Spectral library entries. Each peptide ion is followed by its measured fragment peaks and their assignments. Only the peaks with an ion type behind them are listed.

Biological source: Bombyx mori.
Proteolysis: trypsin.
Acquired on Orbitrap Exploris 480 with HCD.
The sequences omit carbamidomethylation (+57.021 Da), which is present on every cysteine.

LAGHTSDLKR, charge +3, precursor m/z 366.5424
157.134 8 a2
158.094 12 y1-NH3
175.120 100 y1
200.141 12 y3-NH3²⁺
208.654 9 y3²⁺
303.215 6 y2
416.299 6 y3
419.734 8 y7-H2O²⁺
618.366 12 y5
719.410 20 y6
Assignment confidence: 0.98

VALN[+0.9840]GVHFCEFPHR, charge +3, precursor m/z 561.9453
157.135 22 int(AL-CO)
158.094 7 y1-NH3
171.114 63 b2
175.120 70 y1
185.131 6 int(AL)
235.122 7 int(PH)
237.136 6 int(VH)
257.141 12 int(HF-CO)
270.146 7 y4-NH3²⁺
272.127 5 int(N[+0.9840]GV)
285.137 19 int(HF)
294.158 9 int(GVH)
295.154 6 y2-NH3
312.181 7 y2
392.211 10 y3-NH3
409.235 36 y3
556.312 30 y4
565.255 53 y8²⁺
643.301 19 y10²⁺
685.349 21 y5
692.309 8 y11-NH3²⁺
700.817 35 y11²⁺
757.359 9 y12²⁺
792.883 8 y13²⁺
828.351 5 y6-NH3
845.376 74 y6
975.419 6 y7-NH3
992.447 100 y7
1129.509 37 y8
1400.642 8 y11
Assignment confidence: 0.99